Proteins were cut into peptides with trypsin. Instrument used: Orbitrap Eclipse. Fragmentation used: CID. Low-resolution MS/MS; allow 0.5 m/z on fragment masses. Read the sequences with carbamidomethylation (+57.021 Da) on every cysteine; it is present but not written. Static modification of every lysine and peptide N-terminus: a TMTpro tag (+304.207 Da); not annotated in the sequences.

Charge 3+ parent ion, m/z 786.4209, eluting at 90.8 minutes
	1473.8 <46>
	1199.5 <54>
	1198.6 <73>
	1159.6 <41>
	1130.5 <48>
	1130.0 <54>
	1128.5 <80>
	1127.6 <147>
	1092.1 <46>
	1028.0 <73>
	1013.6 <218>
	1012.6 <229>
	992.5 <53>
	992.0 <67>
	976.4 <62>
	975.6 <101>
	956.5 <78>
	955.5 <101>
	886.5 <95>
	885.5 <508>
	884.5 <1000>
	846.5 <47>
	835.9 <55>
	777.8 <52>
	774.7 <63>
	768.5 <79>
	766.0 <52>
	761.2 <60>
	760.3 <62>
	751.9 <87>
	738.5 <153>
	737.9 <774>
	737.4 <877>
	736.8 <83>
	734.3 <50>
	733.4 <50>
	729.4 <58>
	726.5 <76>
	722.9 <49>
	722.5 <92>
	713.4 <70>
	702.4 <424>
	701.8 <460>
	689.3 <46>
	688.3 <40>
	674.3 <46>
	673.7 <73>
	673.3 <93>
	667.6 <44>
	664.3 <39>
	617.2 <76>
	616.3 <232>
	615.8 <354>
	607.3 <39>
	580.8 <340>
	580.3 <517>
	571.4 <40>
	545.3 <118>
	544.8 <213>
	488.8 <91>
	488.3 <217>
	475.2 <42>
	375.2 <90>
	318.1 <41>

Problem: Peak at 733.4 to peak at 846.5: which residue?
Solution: Gap of 113.1 observed, consistent with residue mass 113.1 for leucine or isoleucine (L/I).

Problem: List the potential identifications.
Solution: EAEVLELAADGAPVAEIAER
Probability correct: 0.99
Alternative assignments: none

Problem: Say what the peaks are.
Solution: 375.2 y3, 488.3 y4, 688.3 y6, 884.5 y8, 955.5 y9, 1012.6 y10, 1127.6 y11, 1198.6 y12, 733.4 b4, 846.5 b5, 975.6 b6, 544.8 b7^2, 1159.6 b8, 580.3 b8^2, 615.8 b9^2, 673.3 b10^2, 701.8 b11^2, 1473.8 b12, 737.4 b12^2, 992.0 b17^2, 1092.1 b19^2, 616.3 b3-H2O, 885.5 y8 isotope, 956.5 y9 isotope, 976.4 b6 isotope, 1128.5 y11 isotope, 1199.5 y12 isotope

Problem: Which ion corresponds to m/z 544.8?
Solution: At m/z 544.8 the ion is b7^2, which denotes the first 7 residues (EAEVLEL), charge 2+.

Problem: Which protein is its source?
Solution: Putative two-component system response regulator (KY5_3901, A0A291QB38), residues 146 to 165.

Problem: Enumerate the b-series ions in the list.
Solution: b4, b5, b6, b7, b8, b9, b10, b11, b12, b17 and b19.